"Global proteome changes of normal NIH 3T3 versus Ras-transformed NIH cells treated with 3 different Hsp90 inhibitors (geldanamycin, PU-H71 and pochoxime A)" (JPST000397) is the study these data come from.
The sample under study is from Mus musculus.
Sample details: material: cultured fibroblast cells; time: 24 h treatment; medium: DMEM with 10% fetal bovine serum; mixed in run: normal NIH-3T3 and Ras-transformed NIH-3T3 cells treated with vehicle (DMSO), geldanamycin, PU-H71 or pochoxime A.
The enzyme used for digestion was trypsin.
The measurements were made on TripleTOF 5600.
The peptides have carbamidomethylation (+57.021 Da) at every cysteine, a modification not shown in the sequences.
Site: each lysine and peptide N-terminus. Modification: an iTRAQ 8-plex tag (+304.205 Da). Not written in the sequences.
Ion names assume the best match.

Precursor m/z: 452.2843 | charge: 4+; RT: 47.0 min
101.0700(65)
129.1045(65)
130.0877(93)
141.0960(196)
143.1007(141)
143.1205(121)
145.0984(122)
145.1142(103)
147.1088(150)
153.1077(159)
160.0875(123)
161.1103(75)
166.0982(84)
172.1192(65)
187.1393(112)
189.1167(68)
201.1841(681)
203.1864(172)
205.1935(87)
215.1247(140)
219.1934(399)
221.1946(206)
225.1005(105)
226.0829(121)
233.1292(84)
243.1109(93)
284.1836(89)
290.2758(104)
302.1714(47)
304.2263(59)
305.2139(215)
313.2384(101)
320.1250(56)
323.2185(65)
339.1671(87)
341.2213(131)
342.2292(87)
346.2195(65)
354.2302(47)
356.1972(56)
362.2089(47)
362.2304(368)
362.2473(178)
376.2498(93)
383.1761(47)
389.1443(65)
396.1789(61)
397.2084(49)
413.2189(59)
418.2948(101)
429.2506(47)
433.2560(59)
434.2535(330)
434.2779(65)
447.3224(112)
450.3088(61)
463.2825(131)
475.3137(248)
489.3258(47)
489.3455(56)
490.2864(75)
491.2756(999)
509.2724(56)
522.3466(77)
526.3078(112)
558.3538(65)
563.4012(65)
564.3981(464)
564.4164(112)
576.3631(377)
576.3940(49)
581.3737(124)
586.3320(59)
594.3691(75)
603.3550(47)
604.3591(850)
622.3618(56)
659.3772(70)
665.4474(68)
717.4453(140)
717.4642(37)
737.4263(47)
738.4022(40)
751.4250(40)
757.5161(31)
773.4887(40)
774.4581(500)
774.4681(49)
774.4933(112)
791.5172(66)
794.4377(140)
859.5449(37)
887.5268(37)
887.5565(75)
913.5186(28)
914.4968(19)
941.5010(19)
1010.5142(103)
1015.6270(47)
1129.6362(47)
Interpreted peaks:
m/z 101.0700: imm. Q
m/z 305.2139: whole tag
m/z 434.2535: b1
m/z 463.2825: a2
m/z 491.2756: b2
m/z 564.3981: y2
m/z 576.3631: a3
m/z 604.3591: b3
m/z 717.4453: b4
m/z 774.4681: b5
m/z 774.4933: y4-NH3
m/z 791.5172: y4
m/z 887.5565: b6
m/z 1015.6270: b7
m/z 1129.6362: b8
Best candidate: EGLLGLQNLLK
Confidence in the match: confident, 99%
Molecular formula: C68[13C]14H144N20[15N]2O22; Mass error: -8.6 ppm; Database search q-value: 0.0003